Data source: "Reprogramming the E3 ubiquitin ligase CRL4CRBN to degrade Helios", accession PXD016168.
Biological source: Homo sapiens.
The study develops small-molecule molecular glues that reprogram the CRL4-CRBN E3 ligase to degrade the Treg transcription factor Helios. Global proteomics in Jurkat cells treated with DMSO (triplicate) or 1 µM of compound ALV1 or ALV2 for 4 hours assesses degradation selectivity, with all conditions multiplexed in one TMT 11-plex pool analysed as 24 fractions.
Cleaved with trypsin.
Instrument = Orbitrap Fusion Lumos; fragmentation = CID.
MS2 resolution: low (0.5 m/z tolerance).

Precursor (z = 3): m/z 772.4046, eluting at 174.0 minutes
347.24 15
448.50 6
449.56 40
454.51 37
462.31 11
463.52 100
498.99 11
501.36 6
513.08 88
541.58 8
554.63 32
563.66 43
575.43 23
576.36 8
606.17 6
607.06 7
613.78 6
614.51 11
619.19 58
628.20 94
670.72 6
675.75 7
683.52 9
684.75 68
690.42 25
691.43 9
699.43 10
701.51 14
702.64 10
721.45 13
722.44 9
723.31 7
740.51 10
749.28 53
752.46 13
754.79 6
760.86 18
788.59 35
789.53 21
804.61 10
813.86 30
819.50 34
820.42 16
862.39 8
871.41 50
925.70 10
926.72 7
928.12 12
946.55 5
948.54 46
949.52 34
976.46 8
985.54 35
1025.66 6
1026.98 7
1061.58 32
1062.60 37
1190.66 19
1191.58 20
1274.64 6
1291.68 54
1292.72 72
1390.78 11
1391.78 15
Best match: (tmt)-LASLSSHVTELEEDLDTAR (99%)
Modifications: a TMT 6/10/11-plex tag on the N-terminus
Formula: C95[13C]4H164N25[15N]O37
Calculated monoisotopic mass: 2314.1855 Da
Precursor mass error: +2.8 ppm
Matched intensity: 70%
Bonds covered: 14 of 18
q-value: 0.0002
From protein: Liprin-alpha-1 (PPFIA1, Q13136)
Position in protein: 273-291
Species: Homo sapiens
Fragment ions:
347.24 15 y3
448.50 6 n/a
449.56 40 n/a
454.51 37 n/a
462.31 11 y4
463.52 100 b7^2+
498.99 11 n/a
501.36 6 b3
513.08 88 b8^2+
541.58 8 n/a
554.63 32 b9-18^2+
563.66 43 b9^2+
575.43 23 y5
576.36 8 y5 iso1
606.17 6 n/a
607.06 7 n/a
613.78 6 n/a
614.51 11 b4
619.19 58 b10-18^2+
628.20 94 b10^2+
670.72 6 n/a
675.75 7 n/a
683.52 9 b5-18
684.75 68 b11^2+
690.42 25 y6
691.43 9 y6 iso1
699.43 10 n/a
701.51 14 b5
702.64 10 n/a
721.45 13 n/a
722.44 9 n/a
723.31 7 n/a
740.51 10 n/a
749.28 53 b12^2+
752.46 13 n/a
754.79 6 n/a
760.86 18 n/a
788.59 35 b6
789.53 21 b6 iso1
804.61 10 b13-18^2+
813.86 30 b13^2+
819.50 34 y7
820.42 16 y7 iso1
862.39 8 n/a
871.41 50 b14^2+
925.70 10 b7
926.72 7 b7 iso1
928.12 12 n/a
946.55 5 n/a
948.54 46 y8
949.52 34 y8 iso1
976.46 8 n/a
985.54 35 n/a
1025.66 6 n/a
1026.98 7 n/a
1061.58 32 y9
1062.60 37 n/a
1190.66 19 y10
1191.58 20 n/a
1274.64 6 y11-17
1291.68 54 y11
1292.72 72 n/a
1390.78 11 y12
1391.78 15 n/a